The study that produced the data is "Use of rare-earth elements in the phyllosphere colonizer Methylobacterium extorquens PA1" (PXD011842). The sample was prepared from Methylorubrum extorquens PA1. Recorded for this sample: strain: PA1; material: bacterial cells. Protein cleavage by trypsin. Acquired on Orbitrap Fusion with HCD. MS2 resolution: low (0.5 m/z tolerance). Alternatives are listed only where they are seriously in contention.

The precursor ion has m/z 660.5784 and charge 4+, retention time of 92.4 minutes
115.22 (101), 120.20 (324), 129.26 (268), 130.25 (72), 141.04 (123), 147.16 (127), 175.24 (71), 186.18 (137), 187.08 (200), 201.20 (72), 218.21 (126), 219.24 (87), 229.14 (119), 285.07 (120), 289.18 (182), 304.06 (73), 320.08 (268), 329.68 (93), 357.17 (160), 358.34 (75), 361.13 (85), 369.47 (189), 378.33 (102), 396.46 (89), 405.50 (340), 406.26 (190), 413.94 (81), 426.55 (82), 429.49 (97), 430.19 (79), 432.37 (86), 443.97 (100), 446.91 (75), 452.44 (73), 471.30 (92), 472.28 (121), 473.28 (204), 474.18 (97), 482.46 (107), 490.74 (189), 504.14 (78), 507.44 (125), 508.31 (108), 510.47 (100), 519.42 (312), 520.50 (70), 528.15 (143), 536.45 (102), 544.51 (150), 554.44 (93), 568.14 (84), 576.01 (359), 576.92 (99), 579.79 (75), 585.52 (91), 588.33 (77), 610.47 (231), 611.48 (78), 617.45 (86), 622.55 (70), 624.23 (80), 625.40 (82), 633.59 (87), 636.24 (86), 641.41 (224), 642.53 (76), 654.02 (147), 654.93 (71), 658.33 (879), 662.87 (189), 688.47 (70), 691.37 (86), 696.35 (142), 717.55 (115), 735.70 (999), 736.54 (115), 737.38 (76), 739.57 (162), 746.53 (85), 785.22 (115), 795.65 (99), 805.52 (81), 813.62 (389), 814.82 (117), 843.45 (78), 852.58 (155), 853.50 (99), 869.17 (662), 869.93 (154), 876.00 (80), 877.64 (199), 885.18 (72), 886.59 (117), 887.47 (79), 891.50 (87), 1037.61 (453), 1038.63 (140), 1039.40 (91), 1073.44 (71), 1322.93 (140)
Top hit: ADDKNNPMQGVFGDIGQLEHALAAK [confident, 99%]
Modifications: none; Monoisotopic mass: 2638.2809 Da; Error: +1.3 ppm; Share of listed intensity explained: 44%; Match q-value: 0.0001; Taxon: Methylorubrum extorquens
Matched peaks: 120.20: imm F, 147.16: y1, 187.08: b2, 201.20: y2-NH3, 218.21: y2, 289.18: y3, 329.68: b6++, 378.33: b7++, 430.19: b4, 443.97: b8++, 473.28: y5, 490.74: y14+++ or y9++, 519.42: y10++, 536.45: b10++, 576.01: y11++, 610.47: y6, 611.48: y6 M+1, 633.59: y12++, 658.33: b6, 735.70: y14++, 739.57: y7, 785.22: y15++, 813.62: y16++, 852.58: y8, 853.50: y8 M+1, 877.64: y17++, 1037.61: y10, 1038.63: y10 M+1